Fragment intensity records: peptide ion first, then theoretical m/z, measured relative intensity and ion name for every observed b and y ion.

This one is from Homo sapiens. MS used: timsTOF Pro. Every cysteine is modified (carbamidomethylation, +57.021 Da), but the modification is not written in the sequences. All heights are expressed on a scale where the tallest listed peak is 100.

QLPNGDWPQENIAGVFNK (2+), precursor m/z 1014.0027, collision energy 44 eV
261.156 51 y2
408.224 100 y3
625.294 46 b6
635.351 46 y6
748.435 81 y7
811.373 40 b7
1216.632 33 y11
1619.781 6 b15

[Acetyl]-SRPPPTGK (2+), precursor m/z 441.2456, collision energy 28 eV
286.151 55 b2
305.182 51 y3
383.204 39 b3
402.235 100 y4
480.257 21 b4
499.287 21 y5
596.340 30 y6
678.357 39 b6
735.378 41 b7

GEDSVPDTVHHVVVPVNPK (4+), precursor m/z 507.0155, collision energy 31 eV
244.166 44 y2
358.208 68 y3
457.277 85 y4
488.199 43 b5
494.801 42 y9(2+)
554.330 100 y5
563.330 55 y10(2+)
653.398 38 y6
663.388 19 y12(2+)
720.902 55 y13(2+)
752.466 42 y7
769.428 44 y14(2+)
851.535 57 y8
984.513 31 y18(2+)
988.594 25 y9

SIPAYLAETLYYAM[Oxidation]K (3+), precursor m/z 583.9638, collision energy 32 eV
365.185 95 y3
528.249 95 y4
691.312 100 y5
804.396 23 y6
1034.486 51 y8
1452.708 33 y12

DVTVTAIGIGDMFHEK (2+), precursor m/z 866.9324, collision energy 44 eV
215.103 7 b2
276.155 4 y2
316.150 10 b3
413.214 23 y3
415.219 20 b4
516.266 21 b5
560.283 19 y4
587.304 29 b6
691.323 24 y5
700.388 15 b7
757.409 14 b8
806.350 15 y6
863.372 57 y7
870.493 2 b9
927.515 4 b10
976.456 21 y8
1033.477 100 y9
1042.542 2 b11
1146.561 36 y10
1173.582 1 b12
1217.598 23 y11
1318.646 28 y12
1320.650 16 b13
1417.714 8 y13
1457.709 4 b14
1518.762 3 y14
1586.752 2 b15

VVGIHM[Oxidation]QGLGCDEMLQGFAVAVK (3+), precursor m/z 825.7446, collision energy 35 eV
256.166 58 b3
317.218 41 y3
416.287 37 y4
466.782 48 y9(2+)
487.324 29 y5
584.784 38 b11(2+)
634.392 38 y6
642.297 66 b12(2+)
653.344 30 b6
654.337 12 y12(2+)
691.414 51 y7
706.818 42 b13(2+)
762.863 60 y14(2+)
772.339 45 b14(2+)
781.403 26 b7
819.405 32 y15(2+)
819.472 42 y8
828.881 48 b15(2+)
838.424 25 b8
892.910 4 b16(2+)
932.556 100 y9
951.508 22 b9
985.463 21 y18(2+)
1053.992 32 y19(2+)
1063.597 40 y10
1080.008 24 b20(2+)
1139.045 51 y21(2+)
1188.579 39 y22(2+)
1192.639 12 y11
1283.587 10 b12
1307.666 12 y12
1543.670 30 b14

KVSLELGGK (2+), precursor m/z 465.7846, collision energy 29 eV
204.134 31 y2
261.156 32 y3
374.240 37 y4
503.282 32 y5
557.329 36 b5
616.366 33 y6
670.413 17 b6
703.398 100 y7
727.435 24 b7
802.467 62 y8